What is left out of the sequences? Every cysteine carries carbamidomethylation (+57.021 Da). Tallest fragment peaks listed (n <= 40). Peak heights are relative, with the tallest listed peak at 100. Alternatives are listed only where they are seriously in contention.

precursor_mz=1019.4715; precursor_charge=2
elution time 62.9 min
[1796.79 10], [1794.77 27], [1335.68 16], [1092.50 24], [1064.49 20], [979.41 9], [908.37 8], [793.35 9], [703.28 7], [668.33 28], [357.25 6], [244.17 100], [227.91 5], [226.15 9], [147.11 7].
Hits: {"ASIDNSDPPRDPDDDALPK": "uncertain, 60%"}
Measured neutral mass: 2036.928 Da
Ions assigned:
[1796.79 10] ?, [1794.77 27] b17, [1335.68 16] ?, [1092.50 24] ?, [1064.49 20] ?, [979.41 9] ?, [908.37 8] ?, [793.35 9] ?, [703.28 7] b7, [668.33 28] y12^2+, [357.25 6] y3, [244.17 100] y2, [227.91 5] ?, [226.15 9] y2-H2O, [147.11 7] y1.

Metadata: Derived from Glycine max. Recorded for this sample: material: leaf; setting: growth chamber, vermiculite; time: 28 days after planting. For digestion, trypsin was used. The mass spectrometer used for acquisition was Q Exactive HF.